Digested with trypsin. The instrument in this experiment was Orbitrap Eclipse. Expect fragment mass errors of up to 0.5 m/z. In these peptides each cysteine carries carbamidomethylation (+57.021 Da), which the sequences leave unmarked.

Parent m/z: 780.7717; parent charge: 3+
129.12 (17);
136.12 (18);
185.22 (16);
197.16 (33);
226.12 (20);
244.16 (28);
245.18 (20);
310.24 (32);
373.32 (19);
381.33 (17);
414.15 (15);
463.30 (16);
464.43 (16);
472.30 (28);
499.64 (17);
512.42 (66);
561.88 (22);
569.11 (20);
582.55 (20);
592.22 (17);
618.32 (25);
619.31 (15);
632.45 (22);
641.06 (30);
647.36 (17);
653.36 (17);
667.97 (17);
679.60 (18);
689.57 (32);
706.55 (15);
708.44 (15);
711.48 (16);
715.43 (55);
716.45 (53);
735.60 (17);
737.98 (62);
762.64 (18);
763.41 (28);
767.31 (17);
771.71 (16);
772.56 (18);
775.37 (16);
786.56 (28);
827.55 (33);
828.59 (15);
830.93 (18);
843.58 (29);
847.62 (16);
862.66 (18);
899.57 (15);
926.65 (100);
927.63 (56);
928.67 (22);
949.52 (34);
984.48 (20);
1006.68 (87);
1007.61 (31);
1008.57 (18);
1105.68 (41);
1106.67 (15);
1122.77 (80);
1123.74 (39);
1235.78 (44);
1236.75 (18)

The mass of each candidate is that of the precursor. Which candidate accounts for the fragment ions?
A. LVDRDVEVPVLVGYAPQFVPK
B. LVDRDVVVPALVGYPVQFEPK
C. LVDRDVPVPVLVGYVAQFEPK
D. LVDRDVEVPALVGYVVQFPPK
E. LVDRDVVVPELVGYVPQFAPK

A - LVDRDVEVPVLVGYAPQFVPK. The b and y ion matches total 18 for A, 8 for B, 6 for C, 10 for D and 13 for E.

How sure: 99%
Fragment ions:
129.12 y(1)-H2O
136.12 imm Y
185.22 a(2)
244.16 y(2)
472.30 y(4)-H2O
512.42 b(9)++
561.88 b(10)++
618.32 y(5) or b(11)++
667.97 b(12)++
715.43 y(6)
786.56 y(7)
827.55 b(7)
828.59 b(7) iso1
926.65 b(8)
927.63 b(8) iso1
949.52 y(8)
1006.68 y(9)
1007.61 y(9) iso1
1105.68 y(10)
1106.67 y(10) iso1
1122.77 b(10)
1123.74 b(10) iso1
1235.78 b(11)
1236.75 b(11) iso1